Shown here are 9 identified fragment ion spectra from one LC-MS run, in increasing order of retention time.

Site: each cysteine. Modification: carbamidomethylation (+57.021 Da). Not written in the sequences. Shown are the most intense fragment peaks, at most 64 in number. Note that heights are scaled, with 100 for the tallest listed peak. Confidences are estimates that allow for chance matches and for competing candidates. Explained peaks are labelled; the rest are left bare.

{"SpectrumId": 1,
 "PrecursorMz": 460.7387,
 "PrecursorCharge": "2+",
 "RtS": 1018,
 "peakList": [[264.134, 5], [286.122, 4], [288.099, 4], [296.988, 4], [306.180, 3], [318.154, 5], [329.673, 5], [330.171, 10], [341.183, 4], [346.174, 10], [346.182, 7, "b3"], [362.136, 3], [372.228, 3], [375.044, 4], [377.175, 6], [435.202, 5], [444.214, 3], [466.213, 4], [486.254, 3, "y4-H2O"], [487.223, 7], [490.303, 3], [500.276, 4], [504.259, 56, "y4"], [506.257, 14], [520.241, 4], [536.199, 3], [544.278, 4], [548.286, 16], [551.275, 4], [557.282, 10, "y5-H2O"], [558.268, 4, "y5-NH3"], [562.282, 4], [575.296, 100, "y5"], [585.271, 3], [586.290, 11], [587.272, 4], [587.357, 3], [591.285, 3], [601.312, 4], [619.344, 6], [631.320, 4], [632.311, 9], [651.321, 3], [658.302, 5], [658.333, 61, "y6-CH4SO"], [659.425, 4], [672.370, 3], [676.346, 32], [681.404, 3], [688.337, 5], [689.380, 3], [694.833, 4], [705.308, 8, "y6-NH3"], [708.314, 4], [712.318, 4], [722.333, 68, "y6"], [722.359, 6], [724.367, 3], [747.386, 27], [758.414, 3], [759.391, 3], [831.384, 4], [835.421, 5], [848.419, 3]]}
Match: VVM[Oxidation]APMTR
Match confidence: fairly confident, 90%
Organism: Caulobacter vibrioides

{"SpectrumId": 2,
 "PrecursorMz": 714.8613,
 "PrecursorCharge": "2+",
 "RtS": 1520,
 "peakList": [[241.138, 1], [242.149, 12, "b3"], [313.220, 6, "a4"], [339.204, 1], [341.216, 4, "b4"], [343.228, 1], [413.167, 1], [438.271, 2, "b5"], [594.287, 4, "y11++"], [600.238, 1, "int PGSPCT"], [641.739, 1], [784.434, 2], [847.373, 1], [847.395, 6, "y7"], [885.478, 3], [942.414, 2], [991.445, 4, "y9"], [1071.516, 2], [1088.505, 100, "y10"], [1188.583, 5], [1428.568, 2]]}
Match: AAVVPGSPCTNLDK
Match confidence: fairly confident, 90%
Organism: Caulobacter vibrioides

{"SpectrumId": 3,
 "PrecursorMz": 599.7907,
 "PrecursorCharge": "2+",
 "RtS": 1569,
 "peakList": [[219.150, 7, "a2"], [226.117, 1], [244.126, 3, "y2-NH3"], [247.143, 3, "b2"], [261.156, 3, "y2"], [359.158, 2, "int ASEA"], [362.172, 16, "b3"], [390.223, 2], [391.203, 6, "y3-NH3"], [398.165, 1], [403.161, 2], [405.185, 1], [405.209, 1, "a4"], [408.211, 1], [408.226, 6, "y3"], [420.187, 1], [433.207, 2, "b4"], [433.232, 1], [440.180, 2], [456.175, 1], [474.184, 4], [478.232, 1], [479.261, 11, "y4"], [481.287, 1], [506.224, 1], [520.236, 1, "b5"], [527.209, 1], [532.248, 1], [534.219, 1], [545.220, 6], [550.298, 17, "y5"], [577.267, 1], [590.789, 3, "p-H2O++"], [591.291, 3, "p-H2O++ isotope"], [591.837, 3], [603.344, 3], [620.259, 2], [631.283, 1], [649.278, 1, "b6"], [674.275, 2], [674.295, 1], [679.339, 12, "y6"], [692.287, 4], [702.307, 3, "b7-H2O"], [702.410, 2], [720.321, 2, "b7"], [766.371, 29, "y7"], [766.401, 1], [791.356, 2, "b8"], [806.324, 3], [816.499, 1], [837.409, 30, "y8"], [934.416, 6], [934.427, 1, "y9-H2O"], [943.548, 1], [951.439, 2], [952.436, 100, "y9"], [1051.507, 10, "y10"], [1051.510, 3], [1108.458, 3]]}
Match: FVDASEAAFNK
Match confidence: confident, 99%
Organism: Caulobacter vibrioides

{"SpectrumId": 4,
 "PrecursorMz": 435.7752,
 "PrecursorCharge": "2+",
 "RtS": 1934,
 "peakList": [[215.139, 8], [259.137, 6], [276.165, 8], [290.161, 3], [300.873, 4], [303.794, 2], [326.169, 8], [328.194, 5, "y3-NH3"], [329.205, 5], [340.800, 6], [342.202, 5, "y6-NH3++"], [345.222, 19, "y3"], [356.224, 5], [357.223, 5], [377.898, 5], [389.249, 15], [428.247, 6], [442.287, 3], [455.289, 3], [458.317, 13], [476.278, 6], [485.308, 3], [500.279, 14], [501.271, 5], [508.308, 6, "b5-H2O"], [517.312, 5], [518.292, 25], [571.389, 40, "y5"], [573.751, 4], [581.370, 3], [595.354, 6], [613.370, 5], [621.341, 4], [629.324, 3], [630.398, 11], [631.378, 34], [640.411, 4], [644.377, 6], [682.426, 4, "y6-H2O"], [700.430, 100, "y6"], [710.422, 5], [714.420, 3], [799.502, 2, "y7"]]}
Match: AVELLVAR
Match confidence: confident, 99%
Organism: Caulobacter vibrioides

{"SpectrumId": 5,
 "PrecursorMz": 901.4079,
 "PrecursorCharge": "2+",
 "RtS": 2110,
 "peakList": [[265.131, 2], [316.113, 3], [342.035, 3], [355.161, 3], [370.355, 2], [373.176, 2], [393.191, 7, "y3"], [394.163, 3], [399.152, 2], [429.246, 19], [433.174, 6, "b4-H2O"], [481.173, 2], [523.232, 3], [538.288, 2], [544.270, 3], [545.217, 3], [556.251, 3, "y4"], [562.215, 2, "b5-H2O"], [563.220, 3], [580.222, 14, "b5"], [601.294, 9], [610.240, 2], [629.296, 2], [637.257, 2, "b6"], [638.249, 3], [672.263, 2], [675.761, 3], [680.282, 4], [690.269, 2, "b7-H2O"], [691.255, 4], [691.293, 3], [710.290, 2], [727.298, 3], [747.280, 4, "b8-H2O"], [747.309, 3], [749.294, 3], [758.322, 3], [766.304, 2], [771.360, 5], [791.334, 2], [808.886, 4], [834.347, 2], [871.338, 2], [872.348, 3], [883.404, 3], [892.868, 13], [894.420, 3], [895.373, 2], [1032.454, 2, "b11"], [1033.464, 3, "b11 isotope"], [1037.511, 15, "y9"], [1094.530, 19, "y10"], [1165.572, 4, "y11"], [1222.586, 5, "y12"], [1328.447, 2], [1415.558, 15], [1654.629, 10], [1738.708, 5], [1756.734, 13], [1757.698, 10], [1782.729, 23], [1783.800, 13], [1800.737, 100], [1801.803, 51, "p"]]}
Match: GEYTEGAGPGIDVYSMR
Match confidence: fairly confident, 90%
Organism: Caulobacter vibrioides

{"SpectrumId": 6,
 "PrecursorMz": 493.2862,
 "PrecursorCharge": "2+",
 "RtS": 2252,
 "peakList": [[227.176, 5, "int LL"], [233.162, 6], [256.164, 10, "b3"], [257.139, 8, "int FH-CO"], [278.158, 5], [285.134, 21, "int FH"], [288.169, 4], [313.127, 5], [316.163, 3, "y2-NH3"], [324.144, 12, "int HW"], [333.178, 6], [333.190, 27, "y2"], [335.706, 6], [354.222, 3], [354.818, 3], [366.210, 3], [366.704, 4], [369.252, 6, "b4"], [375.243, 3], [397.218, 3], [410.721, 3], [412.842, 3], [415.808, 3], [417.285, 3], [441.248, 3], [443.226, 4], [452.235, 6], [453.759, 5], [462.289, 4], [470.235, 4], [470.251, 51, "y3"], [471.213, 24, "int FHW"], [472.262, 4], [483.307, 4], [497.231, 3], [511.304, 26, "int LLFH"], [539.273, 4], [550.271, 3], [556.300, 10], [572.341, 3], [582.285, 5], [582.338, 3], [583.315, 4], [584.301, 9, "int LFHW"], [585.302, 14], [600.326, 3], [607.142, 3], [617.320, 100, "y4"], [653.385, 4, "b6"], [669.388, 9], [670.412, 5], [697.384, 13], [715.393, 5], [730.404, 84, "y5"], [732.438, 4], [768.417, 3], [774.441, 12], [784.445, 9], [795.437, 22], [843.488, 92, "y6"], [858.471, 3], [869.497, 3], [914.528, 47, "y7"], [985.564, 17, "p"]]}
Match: AALLFHWK
Match confidence: confident, 99%
Organism: Caulobacter vibrioides

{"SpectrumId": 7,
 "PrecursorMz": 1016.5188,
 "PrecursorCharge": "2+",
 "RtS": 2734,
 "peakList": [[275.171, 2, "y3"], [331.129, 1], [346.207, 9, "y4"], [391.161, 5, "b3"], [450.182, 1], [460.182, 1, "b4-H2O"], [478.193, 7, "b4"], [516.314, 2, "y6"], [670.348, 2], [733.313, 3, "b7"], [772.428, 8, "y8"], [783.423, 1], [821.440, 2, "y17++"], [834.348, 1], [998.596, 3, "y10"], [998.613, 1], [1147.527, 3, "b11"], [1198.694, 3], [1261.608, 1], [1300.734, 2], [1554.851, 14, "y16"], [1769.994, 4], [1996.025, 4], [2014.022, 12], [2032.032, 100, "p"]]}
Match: FDQSPSATEALLQQAVAAGK
Match confidence: confident, 99%
Organism: Caulobacter vibrioides

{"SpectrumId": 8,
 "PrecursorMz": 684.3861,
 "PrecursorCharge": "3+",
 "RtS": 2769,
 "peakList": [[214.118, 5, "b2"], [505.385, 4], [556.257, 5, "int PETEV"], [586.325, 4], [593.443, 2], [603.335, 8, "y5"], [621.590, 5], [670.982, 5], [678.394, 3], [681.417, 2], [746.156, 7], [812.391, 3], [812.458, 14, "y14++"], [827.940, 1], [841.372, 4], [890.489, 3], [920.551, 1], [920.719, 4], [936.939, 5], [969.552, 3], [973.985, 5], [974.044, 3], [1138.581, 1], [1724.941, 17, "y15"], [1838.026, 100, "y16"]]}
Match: NVLTPRPETEVIVDEVLK
Match confidence: fairly confident, 90%
Organism: Caulobacter vibrioides

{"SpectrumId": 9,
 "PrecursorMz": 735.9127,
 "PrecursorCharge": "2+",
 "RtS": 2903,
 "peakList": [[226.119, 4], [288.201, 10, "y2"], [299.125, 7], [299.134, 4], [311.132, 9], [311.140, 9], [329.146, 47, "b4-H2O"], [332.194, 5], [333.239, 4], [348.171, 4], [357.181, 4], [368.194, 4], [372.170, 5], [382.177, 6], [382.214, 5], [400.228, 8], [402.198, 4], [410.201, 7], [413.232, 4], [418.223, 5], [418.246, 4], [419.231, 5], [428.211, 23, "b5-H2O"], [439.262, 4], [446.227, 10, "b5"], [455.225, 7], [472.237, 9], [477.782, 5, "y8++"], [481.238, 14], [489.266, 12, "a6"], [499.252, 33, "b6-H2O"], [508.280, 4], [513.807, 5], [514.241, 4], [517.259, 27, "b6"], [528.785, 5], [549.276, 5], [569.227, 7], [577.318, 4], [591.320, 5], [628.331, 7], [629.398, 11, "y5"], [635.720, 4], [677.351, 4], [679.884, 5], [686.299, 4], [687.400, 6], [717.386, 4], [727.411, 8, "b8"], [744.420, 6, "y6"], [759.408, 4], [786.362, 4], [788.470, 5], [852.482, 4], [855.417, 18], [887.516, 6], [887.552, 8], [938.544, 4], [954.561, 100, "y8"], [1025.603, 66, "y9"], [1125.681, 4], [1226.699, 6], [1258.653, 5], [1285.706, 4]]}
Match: SGTTVAPLDLVELR
Match confidence: fairly confident, 90%
Organism: Caulobacter vibrioides

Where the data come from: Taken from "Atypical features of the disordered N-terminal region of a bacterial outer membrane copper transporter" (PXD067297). Source organism: Caulobacter vibrioides NA1000. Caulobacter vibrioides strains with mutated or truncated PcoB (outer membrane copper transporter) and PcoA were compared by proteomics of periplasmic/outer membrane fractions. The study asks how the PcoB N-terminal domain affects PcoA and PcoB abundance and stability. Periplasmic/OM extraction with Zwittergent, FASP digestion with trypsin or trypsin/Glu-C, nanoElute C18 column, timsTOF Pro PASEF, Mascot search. Sample conditions: strain: NA1000; medium: PYE. Protease: trypsin. Measurements were performed with timsTOF Pro as the instrument.